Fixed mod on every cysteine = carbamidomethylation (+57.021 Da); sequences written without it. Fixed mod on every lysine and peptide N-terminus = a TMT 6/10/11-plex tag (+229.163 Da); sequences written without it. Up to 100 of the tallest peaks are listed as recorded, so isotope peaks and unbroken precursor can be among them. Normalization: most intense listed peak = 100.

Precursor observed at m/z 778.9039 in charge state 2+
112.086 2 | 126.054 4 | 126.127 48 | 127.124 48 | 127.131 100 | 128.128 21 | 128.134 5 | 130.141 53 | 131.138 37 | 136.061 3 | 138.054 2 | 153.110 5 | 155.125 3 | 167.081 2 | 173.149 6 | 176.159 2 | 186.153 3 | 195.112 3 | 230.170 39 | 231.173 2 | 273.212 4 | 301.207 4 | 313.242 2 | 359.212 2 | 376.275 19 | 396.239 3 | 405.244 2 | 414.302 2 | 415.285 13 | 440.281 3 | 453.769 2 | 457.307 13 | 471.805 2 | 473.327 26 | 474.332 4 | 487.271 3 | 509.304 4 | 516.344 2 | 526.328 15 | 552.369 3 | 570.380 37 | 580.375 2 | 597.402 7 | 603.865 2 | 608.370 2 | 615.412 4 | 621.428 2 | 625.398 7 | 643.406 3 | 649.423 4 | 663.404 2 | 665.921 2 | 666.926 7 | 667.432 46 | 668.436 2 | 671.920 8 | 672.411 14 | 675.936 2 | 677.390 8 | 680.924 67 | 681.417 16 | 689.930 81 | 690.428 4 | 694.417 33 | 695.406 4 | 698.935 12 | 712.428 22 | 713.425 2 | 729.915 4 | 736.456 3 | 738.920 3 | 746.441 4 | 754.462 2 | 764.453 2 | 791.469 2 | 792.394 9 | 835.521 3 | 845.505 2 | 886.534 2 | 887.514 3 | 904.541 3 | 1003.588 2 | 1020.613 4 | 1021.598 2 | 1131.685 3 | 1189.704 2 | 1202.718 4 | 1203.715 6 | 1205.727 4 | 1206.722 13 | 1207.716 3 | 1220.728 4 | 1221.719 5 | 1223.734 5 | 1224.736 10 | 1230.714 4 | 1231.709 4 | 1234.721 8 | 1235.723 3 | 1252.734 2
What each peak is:
112.086  immonium R-NH3
126.127  reporter
127.124  reporter
127.131  reporter
128.128  reporter
128.134  reporter
130.141  reporter
131.138  reporter
230.170  tag ion
231.173  tag ion isotope
273.212  a1
301.207  b1
376.275  y1
440.281  b2-NH3
457.307  b2
473.327  y2
474.332  y2 isotope
526.328  b3-H3PO4
552.369  y3-H2O
570.380  y3
625.398  b4-H3PO4
649.423  y4-H2O
667.432  y4
668.436  y4 isotope
729.915  precursor-H3PO4^2+
736.456  y5-H3PO4
792.394  b5-H3PO4
835.521  y6-H3PO4
Call: ARS[Phospho]VS[Phospho]PPPK (0.99)
Modifications: phosphorylation on S3 and phosphorylation on S5
Molecular formula: C57[13C]8H113N15[15N]2O22P2
Calculated monoisotopic mass: 1555.7930 Da
Matched intensity: 54%
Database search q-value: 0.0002
Species: Homo sapiens
Measured neutral mass: 1555.793 Da
Order not shown by the fragments: S3-S5

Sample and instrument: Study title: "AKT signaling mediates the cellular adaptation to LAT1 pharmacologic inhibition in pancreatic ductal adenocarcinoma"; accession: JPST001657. Organism(s): Homo sapiens. Protease used: trypsin. Recorded on Q Exactive.